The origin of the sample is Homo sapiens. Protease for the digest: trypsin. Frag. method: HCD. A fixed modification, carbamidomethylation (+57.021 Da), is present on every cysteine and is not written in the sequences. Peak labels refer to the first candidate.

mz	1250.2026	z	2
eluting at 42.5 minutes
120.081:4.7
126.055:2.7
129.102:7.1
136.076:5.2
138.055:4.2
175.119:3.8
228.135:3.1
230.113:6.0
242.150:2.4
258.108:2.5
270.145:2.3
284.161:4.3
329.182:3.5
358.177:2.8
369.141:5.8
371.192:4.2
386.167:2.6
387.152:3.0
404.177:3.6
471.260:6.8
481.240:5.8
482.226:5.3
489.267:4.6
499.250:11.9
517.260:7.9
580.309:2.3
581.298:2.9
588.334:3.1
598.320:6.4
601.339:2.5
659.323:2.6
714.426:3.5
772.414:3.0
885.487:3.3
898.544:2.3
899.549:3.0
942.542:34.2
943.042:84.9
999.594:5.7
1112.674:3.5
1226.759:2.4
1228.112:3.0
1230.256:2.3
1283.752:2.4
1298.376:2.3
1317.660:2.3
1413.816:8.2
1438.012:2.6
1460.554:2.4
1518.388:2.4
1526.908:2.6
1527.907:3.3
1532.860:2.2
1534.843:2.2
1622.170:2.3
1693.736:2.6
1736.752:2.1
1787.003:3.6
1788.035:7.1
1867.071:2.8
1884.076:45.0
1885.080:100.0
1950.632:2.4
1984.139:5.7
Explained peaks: 175.119 is y1 +R | 601.339 is y6 | 714.426 is y7 +L | 898.544 is y9 +AL | 999.594 is y10 +T | 1112.674 is y11 +L | 1413.816 is y14 +GMI | 1526.908 is y15 +L | 1884.076 is y18 +PPY | 942.542 is y18++ | 230.113 is b2 +QT | 404.177 is b4 +SS | 517.260 is b5 +L | 386.167 is b4-H2O | 387.152 is b4-NH3 | 499.250 is b5-H2O | 598.320 is b6-H2O | 489.267 is a5 | 242.150 is int. GLA | 358.177 is int. PPY | 471.260 is int. PPYL | 659.323 is int. PPYLGM | 136.076 is immonium Y | 1527.907 is y15 iso1 | 1885.080 is y18 iso1
Suggested sequence: QTSSLVPPYLGMILTALLQGLAGR [0.99]
PTMs: none
Formula: C113H191N29O32S
Monoisotopic mass: 2498.3931 Da
Precursor mass error: -1.0 ppm
Explained intensity: 57%
Backbone bonds with an ion: 12 of 23
Source protein: Proteasome adapter and scaffold protein ECM29 (ECPAS, Q5VYK3)
Position in protein: 1557-1580
Measured neutral mass: 2498.391 Da